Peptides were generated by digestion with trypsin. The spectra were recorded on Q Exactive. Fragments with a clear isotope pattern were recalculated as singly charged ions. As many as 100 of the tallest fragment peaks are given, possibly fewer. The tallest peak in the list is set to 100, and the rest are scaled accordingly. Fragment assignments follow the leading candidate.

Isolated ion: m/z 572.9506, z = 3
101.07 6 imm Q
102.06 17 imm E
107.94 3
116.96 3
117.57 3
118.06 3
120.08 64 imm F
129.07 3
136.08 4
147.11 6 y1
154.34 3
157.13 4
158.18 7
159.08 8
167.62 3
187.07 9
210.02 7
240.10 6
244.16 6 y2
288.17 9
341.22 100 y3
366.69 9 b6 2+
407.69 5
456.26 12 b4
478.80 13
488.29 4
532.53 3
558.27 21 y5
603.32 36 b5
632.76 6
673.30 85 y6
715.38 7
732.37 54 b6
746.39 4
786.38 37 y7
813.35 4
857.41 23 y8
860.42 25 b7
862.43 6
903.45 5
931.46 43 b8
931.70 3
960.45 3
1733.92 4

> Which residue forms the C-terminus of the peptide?
That is lysine (K).

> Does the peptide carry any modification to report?
Yes, the peptide carries carbamidomethylation on C12.

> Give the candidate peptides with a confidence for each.
ARDLFEQALDGC(+57.02)PPK
Estimated probability: 0.99

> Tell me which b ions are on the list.
b4, b5, b6, b7 and b8.

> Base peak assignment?
For m/z 341.22, the assignment is y3: the last 3 residues (PPK), charge 1+.

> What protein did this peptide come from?
Pre-mRNA-splicing factor SYF1 (XAB2, Q9HCS7), residues 576 to 590.